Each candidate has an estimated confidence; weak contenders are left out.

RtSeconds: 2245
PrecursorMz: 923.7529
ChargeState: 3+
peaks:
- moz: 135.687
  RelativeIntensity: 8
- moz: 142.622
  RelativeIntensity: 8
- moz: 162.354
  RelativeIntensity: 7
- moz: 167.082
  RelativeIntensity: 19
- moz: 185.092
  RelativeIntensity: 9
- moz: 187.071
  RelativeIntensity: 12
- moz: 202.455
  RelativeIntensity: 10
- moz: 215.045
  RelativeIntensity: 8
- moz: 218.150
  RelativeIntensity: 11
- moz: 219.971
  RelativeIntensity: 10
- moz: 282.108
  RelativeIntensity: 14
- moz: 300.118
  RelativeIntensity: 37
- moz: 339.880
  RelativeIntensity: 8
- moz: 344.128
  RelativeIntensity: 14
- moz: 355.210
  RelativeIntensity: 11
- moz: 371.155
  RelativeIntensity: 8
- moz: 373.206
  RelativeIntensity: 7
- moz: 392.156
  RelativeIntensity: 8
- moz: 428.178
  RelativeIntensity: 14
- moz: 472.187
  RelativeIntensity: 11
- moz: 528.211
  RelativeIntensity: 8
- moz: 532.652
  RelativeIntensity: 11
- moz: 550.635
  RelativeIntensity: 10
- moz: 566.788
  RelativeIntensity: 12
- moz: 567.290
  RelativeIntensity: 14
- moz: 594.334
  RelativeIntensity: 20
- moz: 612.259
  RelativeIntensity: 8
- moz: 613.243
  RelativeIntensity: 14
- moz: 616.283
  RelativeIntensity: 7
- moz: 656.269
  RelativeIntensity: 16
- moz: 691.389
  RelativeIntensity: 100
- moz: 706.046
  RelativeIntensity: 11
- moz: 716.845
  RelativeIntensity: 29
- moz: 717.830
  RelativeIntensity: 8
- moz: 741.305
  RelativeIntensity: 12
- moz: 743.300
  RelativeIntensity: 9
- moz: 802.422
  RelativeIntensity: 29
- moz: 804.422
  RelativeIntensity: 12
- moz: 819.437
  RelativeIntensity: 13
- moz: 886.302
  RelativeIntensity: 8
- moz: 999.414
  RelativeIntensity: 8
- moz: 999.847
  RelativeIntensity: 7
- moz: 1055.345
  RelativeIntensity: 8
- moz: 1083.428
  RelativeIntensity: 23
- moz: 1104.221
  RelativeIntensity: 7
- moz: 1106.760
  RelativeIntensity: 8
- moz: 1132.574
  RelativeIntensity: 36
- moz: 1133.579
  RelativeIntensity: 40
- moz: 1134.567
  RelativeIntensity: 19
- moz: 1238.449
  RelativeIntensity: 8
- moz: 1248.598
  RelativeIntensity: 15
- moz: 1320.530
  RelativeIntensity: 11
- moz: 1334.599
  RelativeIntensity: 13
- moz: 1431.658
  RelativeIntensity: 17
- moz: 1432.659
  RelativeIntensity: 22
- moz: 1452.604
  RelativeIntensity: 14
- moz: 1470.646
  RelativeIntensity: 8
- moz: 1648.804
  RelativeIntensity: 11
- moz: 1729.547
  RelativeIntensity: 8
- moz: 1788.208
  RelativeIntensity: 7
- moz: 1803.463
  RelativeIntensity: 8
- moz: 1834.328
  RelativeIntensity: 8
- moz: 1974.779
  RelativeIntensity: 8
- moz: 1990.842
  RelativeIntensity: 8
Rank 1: GEGPSPSPMDQPSAPSDPTDQPPAAHAK (fairly high)
Modified residues: none
Molecular formula: C116H177N33O44S
Precursor error: +0.8 ppm
Share of listed intensity explained: 51%
Residues the ladder does not order: G1-E2, G3-S5, P6-S7, P8-Q11, P12-D17, P18-D20, P23-A25, A27-K28
Ion assignments: 218.15 = y2; 355.21 = y3; 594.33 = y6; 691.39 = y7; 819.44 = y8; 1132.57 = y11; 566.79 = y11++; 187.07 = b2; 428.18 = b5; 612.26 = b7; 1083.43 = b11; 802.42 = y8-NH3; 282.11 = internal PSD-H2O; 300.12 = internal PSD; 344.13 = internal PMD; 371.16 = internal EGPS; 472.19 = internal PMDQ; 528.21 = internal PSPMD; 613.24 = internal PSDPTD; 656.27 = internal PSPMDQ; 567.29 = y11++ isotope; 1133.58 = y11 isotope

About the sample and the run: Organism: Homo sapiens. Sample conditions: clinical group: histologically normal; time: adult; material: B cells; extract: basic reversed-phase peptide fractionation; method: basic reversed-phase fractionation, LTQ Orbitrap Elite; fraction: 16. Spectra were acquired by HCD fragmentation.